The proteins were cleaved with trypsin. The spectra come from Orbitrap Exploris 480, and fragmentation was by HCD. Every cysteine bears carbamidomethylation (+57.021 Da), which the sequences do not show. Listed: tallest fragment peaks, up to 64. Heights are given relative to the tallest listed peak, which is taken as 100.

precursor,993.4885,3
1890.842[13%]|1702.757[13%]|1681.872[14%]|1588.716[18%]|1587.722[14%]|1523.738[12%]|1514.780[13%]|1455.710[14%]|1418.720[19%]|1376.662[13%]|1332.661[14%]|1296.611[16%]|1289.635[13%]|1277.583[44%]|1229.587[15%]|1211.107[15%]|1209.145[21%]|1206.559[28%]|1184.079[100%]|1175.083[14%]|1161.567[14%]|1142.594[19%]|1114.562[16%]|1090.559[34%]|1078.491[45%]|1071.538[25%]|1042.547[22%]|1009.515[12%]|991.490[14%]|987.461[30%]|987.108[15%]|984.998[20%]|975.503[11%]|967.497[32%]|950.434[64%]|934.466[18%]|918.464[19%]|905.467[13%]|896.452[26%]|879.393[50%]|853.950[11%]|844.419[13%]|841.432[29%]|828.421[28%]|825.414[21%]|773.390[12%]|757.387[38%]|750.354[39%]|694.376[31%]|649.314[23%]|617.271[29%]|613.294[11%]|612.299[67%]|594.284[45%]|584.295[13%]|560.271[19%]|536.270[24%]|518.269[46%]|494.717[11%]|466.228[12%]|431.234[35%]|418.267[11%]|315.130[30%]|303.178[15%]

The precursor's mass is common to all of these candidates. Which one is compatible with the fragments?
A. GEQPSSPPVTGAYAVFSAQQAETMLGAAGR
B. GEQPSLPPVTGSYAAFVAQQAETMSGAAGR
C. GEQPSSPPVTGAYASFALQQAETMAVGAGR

Best fit: B
For the b and y ions, the match counts are 5 for A, 18 for B and 3 for C.

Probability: 90%
Peaks accounted for: y3 = 303.18 | b3 = 315.13 | y5 = 431.23 | y6 = 518.27 | b6-H2O = 594.28 | b6 = 612.30 | y7 = 649.31 | y8 = 750.35 | y9 = 879.39 | b9 = 905.47 | y10 = 950.43 | precursor-H2O^3 = 987.46 | y11 = 1078.49 | y24-H2O^2 = 1175.08 | y24^2 = 1184.08 | y12 = 1206.56 | y13 = 1277.58 | b13-NH3 = 1296.61 | y27^2 = 1332.66 | y14 = 1376.66 | b15 = 1455.71 | y15 = 1523.74
Probable second peptide in the scan: M(ox)QQNVNQQVGMDGGDEDFAAMFEASLK, charge 3, m/z 992.77; its peaks: y4 = 418.27 | b5 = 617.27 | y6 = 694.38 | y7 = 825.41 | y8 = 896.45 | y9 = 967.50 | y10 = 1114.56 | y11 = 1229.59